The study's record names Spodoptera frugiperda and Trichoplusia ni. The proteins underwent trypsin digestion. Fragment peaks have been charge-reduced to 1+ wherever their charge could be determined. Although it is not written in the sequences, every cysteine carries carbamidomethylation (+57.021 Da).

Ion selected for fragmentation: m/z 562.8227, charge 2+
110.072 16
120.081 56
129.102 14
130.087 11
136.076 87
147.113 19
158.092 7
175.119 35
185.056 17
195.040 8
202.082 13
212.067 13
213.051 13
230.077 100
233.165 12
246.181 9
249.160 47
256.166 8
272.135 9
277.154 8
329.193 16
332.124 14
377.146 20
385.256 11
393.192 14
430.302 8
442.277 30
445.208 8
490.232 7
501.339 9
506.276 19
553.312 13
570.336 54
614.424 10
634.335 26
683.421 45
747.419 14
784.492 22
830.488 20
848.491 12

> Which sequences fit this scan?
LYSM(ox)LAALVK - 99%

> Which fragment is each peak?
y1 +K (147.113) | y2 +V (246.181) | y4 +AL (430.302) | y5 +A (501.339) | y6 +L (614.424) | y8 +SM(ox) (848.491) | y9^2 +Y (506.276) | b2 +LY (277.154) | y1-H2O (129.102) | y1-NH3 (130.087) | y8-CH4SO (784.492) | y8-H2O (830.488) | a2 (249.160) | internal LAA (256.166) | Imm-Y (136.076)

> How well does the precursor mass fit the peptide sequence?
Error -0.2 ppm vs. calculated m/z 562.8228.

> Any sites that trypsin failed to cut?
No site was missed.

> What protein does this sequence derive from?
Fanconi anemia group I protein homolog isoform X1 (LOC118264521, A0A9R0F3L4, Spodoptera frugiperda), residues 1215 to 1224; it is shared, with other genes numbering 1.